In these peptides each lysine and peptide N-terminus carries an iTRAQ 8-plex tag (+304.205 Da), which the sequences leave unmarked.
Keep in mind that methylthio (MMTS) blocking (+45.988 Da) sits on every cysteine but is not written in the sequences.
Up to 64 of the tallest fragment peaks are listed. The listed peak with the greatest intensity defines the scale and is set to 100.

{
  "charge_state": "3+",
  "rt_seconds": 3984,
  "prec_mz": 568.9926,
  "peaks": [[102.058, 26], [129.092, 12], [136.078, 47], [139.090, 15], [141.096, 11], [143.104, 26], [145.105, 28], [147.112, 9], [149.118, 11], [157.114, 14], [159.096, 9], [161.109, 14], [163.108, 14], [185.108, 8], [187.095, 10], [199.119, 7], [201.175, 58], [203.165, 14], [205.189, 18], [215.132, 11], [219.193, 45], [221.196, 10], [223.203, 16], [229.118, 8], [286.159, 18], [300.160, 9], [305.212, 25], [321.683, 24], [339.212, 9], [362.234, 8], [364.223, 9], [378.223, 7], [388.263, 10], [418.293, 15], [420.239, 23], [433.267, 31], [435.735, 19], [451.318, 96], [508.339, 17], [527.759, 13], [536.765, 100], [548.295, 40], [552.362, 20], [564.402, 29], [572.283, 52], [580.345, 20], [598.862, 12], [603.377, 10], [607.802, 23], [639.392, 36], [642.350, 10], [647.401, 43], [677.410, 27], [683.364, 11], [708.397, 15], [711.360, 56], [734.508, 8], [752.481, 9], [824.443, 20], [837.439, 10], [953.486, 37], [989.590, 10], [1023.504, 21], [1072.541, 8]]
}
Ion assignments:
* 451.318 = y_1 +K
* 552.362 = y_2 +T
* 639.392 = y_3 +S
* 752.481 = y_4 +I
* 420.239 = b_1 +D
* 548.295 = b_2 +Q
* 711.360 = b_3 +Y
* 824.443 = b_4 +L
* 953.486 = b_5 +E
* 683.364 = a_3
* 305.212 = whole tag
Possible peptides:
  DQYLEISTK, secure, 99%
Mass error: +0.3 ppm | Matched intensity: 27% | Bonds covered: 8 of 8 | Observed mass: 1703.956 Da

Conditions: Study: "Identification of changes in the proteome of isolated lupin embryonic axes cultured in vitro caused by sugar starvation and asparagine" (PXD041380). Organisms in this study: Lupinus albus and Lupinus mutabilis. Axes ground in liquid nitrogen, Tris buffer extraction, TCA/acetone precipitation, FASP digestion, iTRAQ 8plex labelling, pooled, high-pH reversed-phase fractionation (25 fractions), LC-MS/MS on Q Exactive. The sample: material: embryonic axes; time: 96 h in vitro culture; medium: Heller medium. Enzyme used for proteolysis: trypsin. Acquired on Q Exactive.